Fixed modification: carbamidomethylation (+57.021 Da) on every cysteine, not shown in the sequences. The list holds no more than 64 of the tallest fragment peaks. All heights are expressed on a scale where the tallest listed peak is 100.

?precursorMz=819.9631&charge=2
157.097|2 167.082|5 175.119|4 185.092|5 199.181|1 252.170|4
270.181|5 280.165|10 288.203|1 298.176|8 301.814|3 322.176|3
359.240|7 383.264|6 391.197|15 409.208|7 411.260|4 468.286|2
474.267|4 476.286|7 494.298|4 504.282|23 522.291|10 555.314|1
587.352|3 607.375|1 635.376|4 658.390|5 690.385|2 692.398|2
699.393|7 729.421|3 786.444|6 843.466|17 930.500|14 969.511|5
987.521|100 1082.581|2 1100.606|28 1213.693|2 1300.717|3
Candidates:
1. QIPSLIGSGGAALDALR, high, 99%
PTMs: none
Elemental formula: C71H123N21O23
Protein: K Homology domain-containing protein (SMACR_06322, A0A8S9A2Y0)
Identified fragments:
157.097,int(PS-28)
167.082,int(PS-18)
175.119,y1
185.092,int(PS)
280.165,int(IPS-18)
288.203,y2
298.176,int(IPS)
322.176,b3-17
359.240,y3
409.208,b4-17
411.260,int(IPSL)
474.267,y4
522.291,b5-17
555.314,int(PSLIGS)
587.352,y5
635.376,b6-17
658.390,y6
690.385,y15-18^2
692.398,b7-17
699.393,y15^2
729.421,y7
786.444,y8
843.466,y9
930.500,y10
969.511,y11-18
987.521,y11
1082.581,y12-18
1100.606,y12
1213.693,y13
1300.717,y14

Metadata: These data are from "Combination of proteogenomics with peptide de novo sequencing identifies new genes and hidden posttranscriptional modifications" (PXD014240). Sample from Sordaria macrospora. Conditions of this sample: strain: R19027 (wild type); genotype: wild type; genome: PRJNA391581; material: mycelium; time: 7 days; medium: BMM liquid medium; method: trypsin digestion, pH 8. Proteins were subjected to digestion with trypsin.